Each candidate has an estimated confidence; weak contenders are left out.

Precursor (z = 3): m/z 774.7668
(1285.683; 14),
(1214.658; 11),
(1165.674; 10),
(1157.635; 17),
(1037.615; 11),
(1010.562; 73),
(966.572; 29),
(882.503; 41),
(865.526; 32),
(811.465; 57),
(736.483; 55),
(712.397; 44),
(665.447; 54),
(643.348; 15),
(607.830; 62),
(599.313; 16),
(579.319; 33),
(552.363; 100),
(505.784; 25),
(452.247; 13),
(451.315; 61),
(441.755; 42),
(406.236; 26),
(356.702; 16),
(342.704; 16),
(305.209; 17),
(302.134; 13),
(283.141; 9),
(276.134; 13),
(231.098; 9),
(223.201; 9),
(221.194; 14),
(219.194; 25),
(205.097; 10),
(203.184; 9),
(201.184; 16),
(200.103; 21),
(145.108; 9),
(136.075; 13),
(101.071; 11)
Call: [iTRAQ8plex]-M[Oxidation]FIVAQFGAATEAITK[iTRAQ8plex]
Match probability: 99%
Lower-ranked matches: none
Mods: an iTRAQ 8-plex tag on the N-terminus, oxidation on M1 and an iTRAQ 8-plex tag on K16 | Mass error: -5.5 ppm | Matched intensity: 68% | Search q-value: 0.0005 | From protein: Nitronate monooxygenase (PHATRDRAFT_43560, B7FSN1) | Species: Phaeodactylum tricornutum | Precursor neutral mass: 2321.279 Da
Identified fragments: 552.363 = y2, 1010.562 = b6, 451.315 = y1, 811.465 = b4, 736.483 = y4, 665.447 = y3, 712.397 = b3, 882.503 = b5, 865.526 = y5, 966.572 = y6, 200.103 = int AQ, 305.209 = whole tag, 1157.635 = b7, 599.313 = b2, 1285.683 = b9, 276.134 = int QF, 302.134 = int ATE, 452.247 = b1, 1037.615 = y7, 1214.658 = b8, 101.071 = imm(Q), 1165.674 = y9, 205.097 = int FG, 231.098 = int TE

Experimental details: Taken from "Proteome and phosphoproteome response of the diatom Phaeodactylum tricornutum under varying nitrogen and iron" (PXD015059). The biological material was derived from Phaeodactylum tricornutum. Sample conditions: material: cells. The enzyme used for digestion was trypsin. Instrument | LTQ Orbitrap Velos.